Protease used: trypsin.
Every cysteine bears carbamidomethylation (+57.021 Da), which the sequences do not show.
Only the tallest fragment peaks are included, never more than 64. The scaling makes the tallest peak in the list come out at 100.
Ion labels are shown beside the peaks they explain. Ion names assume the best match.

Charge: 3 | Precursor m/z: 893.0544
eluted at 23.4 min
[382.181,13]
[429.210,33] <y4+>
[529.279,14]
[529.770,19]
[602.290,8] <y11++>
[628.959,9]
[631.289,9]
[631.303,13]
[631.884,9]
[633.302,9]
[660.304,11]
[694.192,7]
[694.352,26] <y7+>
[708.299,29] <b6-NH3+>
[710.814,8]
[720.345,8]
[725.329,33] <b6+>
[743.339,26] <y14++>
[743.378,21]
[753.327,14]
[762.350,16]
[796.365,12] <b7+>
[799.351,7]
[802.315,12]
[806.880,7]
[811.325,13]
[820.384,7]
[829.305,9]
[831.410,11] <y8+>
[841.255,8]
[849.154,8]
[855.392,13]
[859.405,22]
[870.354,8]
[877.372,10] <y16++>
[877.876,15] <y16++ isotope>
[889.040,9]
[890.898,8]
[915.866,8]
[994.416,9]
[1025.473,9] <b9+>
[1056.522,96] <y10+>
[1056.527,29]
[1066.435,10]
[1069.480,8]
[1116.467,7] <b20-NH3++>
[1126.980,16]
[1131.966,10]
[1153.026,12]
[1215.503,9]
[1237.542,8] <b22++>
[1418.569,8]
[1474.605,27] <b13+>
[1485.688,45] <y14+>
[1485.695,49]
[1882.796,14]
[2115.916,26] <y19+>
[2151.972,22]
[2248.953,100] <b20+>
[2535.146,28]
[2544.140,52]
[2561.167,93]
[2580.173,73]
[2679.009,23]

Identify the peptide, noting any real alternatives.
QQAAYYAQTS(+79.97)PQGM(+15.99)PQHPPAPQGQ
Conf.: 0.98
Competing matches: n/a

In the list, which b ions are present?
b6, b7, b9, b13, b20 and b22.

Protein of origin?
Far upstream element-binding protein 1 (FUBP1, Q96AE4), residues 621 to 644.

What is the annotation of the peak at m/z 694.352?
Identity of m/z 694.352: y7+ - the last 7 residues (PPAPQGQ), charge 1+.

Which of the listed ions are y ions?
y4, y7, y8, y10, y11, y14, y16 and y19.